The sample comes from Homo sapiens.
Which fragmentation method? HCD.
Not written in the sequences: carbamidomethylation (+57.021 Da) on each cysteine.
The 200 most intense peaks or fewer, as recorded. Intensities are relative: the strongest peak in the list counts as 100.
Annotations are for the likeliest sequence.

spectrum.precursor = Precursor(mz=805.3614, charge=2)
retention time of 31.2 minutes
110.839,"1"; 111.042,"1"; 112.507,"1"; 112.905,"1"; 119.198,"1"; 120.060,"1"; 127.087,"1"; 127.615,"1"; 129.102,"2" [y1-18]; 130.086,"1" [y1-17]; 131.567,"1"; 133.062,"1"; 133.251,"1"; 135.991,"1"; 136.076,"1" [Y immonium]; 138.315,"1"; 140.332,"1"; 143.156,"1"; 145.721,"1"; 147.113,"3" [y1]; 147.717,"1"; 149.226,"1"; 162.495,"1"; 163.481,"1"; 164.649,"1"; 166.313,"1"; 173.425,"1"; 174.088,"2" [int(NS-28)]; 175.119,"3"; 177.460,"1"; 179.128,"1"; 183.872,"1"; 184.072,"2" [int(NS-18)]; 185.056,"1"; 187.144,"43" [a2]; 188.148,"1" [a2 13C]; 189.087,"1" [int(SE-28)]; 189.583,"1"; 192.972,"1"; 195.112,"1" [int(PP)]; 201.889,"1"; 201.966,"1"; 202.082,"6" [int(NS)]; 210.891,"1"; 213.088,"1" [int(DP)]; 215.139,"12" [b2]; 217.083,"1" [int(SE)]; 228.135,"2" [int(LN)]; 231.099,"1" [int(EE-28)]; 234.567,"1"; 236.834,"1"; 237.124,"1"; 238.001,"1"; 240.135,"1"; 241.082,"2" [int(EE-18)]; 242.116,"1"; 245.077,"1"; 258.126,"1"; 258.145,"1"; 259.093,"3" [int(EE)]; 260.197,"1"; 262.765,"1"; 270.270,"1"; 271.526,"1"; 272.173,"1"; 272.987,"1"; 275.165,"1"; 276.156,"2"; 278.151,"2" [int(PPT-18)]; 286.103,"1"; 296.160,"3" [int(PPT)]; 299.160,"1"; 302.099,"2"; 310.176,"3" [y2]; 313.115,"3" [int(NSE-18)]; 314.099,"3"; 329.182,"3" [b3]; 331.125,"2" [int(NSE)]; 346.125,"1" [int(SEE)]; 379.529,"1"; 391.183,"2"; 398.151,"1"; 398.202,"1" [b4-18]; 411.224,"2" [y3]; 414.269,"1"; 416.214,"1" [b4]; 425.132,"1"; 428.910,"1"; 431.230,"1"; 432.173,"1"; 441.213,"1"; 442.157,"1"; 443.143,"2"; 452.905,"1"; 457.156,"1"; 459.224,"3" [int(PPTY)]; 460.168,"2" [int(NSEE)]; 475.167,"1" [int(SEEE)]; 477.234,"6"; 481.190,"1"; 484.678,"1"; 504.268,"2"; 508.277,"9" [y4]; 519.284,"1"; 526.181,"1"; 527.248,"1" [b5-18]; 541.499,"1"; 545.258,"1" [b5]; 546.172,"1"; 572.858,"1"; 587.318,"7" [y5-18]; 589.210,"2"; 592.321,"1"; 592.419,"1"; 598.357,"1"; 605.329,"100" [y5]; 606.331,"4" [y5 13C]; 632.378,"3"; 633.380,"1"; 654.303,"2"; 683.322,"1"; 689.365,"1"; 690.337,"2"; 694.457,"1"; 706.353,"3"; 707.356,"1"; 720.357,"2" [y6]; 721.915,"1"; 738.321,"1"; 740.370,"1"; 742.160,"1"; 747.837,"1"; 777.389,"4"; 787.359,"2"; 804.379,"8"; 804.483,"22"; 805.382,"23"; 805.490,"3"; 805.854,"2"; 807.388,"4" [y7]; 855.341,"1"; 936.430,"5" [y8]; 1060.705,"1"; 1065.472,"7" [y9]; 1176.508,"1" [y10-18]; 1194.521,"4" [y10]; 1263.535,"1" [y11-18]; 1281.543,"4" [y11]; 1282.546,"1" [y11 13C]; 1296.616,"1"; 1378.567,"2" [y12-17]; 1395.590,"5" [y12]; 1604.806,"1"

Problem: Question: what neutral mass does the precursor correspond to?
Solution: The value is 1608.708 Da, the product of (m/z − 1.00728) and 2.

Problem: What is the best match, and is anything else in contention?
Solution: TLNSEEESDPPTYK (99%)

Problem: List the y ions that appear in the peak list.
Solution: y1, y2, y3, y4, y5, y6, y7, y8, y9, y10, y11 and y12.

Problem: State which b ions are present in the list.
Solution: b2, b3, b4 and b5.